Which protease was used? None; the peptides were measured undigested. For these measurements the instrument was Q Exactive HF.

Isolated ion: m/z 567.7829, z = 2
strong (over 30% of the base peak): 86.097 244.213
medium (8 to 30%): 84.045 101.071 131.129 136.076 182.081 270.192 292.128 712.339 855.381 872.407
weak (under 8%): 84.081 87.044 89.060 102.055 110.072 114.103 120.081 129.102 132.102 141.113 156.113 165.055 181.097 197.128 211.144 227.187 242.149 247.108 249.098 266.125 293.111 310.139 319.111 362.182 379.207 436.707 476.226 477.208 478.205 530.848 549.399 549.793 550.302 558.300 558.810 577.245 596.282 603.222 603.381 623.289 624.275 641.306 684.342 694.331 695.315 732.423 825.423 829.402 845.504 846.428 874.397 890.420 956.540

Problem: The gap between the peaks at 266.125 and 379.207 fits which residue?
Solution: They sit 113.082 apart, and that matches leucine or isoleucine (L/I) (residue mass 113.084).

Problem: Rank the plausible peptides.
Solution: QHIDFAIQY 99%

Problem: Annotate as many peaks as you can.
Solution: [(182.081, "y_1"), (310.139, "y_2"), (266.125, "b_2"), (379.207, "b_3"), (641.306, "b_5"), (712.339, "b_6"), (825.423, "b_7"), (292.128, "y_2-H2O"), (293.111, "y_2-NH3"), (249.098, "b_2-NH3"), (362.182, "b_3-NH3"), (476.226, "b_4-H2O"), (477.208, "b_4-NH3"), (623.289, "b_5-H2O"), (624.275, "b_5-NH3"), (694.331, "b_6-H2O"), (695.315, "b_6-NH3"), (101.071, "a_1"), (684.342, "a_6"), (84.045, "imm. Q-NH3"), (86.097, "imm. L/I"), (110.072, "imm. H"), (120.081, "imm. F"), (136.076, "imm. Y")]

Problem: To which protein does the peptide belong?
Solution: GPN-loop GTPase 3 (GPN3, Q9UHW5), residues 246 to 254.